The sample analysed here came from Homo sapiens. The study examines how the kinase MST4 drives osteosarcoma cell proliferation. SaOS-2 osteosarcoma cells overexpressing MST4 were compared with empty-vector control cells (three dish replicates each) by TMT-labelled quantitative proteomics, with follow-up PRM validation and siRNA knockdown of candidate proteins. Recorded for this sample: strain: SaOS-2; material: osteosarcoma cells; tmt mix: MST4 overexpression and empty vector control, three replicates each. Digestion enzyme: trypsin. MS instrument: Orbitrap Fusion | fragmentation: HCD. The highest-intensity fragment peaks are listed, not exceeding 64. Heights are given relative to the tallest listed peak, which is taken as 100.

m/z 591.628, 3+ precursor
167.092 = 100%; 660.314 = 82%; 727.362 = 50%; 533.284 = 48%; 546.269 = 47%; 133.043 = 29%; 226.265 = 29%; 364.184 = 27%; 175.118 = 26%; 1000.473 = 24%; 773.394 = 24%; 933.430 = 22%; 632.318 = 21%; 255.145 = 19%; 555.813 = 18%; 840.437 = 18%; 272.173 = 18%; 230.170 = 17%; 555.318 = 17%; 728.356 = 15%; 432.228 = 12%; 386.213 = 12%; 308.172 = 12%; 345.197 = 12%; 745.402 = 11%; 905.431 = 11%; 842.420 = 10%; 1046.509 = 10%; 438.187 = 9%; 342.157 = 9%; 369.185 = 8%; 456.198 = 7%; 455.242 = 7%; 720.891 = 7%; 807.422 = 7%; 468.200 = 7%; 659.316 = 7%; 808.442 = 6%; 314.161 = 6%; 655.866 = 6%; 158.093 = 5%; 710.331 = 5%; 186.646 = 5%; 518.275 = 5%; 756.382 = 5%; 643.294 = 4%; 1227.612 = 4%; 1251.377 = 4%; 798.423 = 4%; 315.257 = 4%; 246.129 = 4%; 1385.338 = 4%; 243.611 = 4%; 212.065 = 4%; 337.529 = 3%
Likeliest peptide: [+229.1629]-DSNNLC[+57.0215]LH[+57.0215]FNPR
Reliability: probable
Formula: C72[13C]4H118N23[15N]O23S; Matched intensity: 70%; Cleavages seen: 11 of 11; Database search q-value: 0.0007; Measured neutral mass: 1771.862 Da
Marked peaks:
167.092 = 100% (unassigned); 660.314 = 82% (b4); 727.362 = 50% (y5); 533.284 = 48% (y4); 546.269 = 47% (b3); 133.043 = 29% (immonium C(cam)); 226.265 = 29% (unassigned); 364.184 = 27% (y5(2+)); 175.118 = 26% (y1); 1000.473 = 24% (y7); 773.394 = 24% (b5); 933.430 = 22% (b6); 632.318 = 21% (a4); 255.145 = 19% (y2-NH3); 555.813 = 18% (unassigned); 840.437 = 18% (y6); 272.173 = 18% (y2); 230.170 = 17% (cleaved tag); 555.318 = 17% (unassigned); 728.356 = 15% (unassigned); 432.228 = 12% (b2); 386.213 = 12% (y3); 308.172 = 12% (int(LH[+57.0215])); 345.197 = 12% (b1); 745.402 = 11% (a5); 905.431 = 11% (a6); 842.420 = 10% (unassigned); 1046.509 = 10% (b7); 438.187 = 9% (unassigned); 342.157 = 9% (int(H[+57.0215]F)); 369.185 = 8% (y3-NH3); 456.198 = 7% (int(H[+57.0215]FN)); 455.242 = 7% (int(LH[+57.0215]F)); 720.891 = 7% (unassigned); 807.422 = 7% (unassigned); 468.200 = 7% (int(C[+57.0215]LH[+57.0215])); 659.316 = 7% (unassigned); 808.442 = 6% (unassigned); 314.161 = 6% (int(H[+57.0215]F-CO)); 655.866 = 6% (unassigned); 158.093 = 5% (y1-NH3); 710.331 = 5% (y5-NH3); 186.646 = 5% (unassigned); 518.275 = 5% (a3); 756.382 = 5% (b5-NH3); 643.294 = 4% (b4-NH3); 1227.612 = 4% (y9); 1251.377 = 4% (unassigned); 798.423 = 4% (unassigned); 315.257 = 4% (unassigned); 246.129 = 4% (unassigned); 1385.338 = 4% (unassigned); 243.611 = 4% (unassigned); 212.065 = 4% (unassigned); 337.529 = 3% (unassigned)